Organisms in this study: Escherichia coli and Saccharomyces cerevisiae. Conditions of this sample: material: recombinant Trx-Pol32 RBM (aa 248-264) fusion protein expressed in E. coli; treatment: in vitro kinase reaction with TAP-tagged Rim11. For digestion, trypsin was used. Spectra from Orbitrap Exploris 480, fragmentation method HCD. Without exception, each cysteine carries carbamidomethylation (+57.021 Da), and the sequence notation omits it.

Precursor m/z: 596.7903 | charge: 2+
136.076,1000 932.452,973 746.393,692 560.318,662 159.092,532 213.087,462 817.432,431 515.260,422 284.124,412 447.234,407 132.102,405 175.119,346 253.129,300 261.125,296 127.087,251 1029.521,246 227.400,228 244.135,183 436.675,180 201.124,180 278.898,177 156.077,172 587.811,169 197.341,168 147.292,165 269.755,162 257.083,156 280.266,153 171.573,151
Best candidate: YPDAWLSGQR (99%)
Formula: C54H77N15O16
Precursor mass error: -1.0 ppm
Cleavages seen: 7 of 9
Protein: Uncharacterized protein YbgA (ybgA, P24252)
Precursor neutral mass: 1191.566 Da
Fragment assignments: y1 175.119; y4 447.234; y5 560.318; y6 746.393; y7 817.432; y8 932.452; y9 1029.521; y9++ 515.260; b2 261.125; internal LS 201.124; internal PD 213.087; internal PDA 284.124; imm. Y 136.076; imm. W 159.092